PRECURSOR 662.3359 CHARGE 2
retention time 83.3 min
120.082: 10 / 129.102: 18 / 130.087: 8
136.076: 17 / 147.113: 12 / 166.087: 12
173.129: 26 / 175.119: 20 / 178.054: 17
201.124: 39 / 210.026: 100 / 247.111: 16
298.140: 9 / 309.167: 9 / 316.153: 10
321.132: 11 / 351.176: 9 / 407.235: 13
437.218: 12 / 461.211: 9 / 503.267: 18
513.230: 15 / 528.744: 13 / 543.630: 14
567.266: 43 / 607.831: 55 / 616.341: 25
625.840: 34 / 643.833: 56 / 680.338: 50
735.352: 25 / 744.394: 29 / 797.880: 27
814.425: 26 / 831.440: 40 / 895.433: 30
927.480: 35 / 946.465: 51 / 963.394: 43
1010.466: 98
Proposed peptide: ISLDTNLC(+57.02)M(+15.99)IK
Match confidence: 99%
Modifications: carbamidomethylation on C8 and oxidation on M9 | Elemental formula: C55H98N14O19S2 | Monoisotopic mass: 1322.6574 Da | Precursor error: -0.1 ppm | Explained intensity: 42% | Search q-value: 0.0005 | Organism: Chlamydomonas reinhardtii | Neutral mass: 1322.657 Da | Order taken from the database: I1-S2, T5-N6, M9-I10
Peaks accounted for:
y8	1010.466
y8-CH4SO	946.465
y5	680.338
y4	567.266
y7-CH4SO	831.440
b2	201.124
y7	895.433
a2	173.129
y4-CH4SO	503.267
y1-H2O	129.102
y3	407.235
y1	147.113
int. SLD	316.153
int. SLD-H2O	298.140
y1-NH3	130.087

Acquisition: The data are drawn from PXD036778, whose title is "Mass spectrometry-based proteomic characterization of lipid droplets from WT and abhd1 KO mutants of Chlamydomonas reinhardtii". Taxon: Chlamydomonas reinhardtii. Recorded for this sample: material: isolated lipid droplets; treatment: nitrogen starvation; genotype: wild type. The proteins were cleaved with trypsin. The instrument was Q Exactive HF.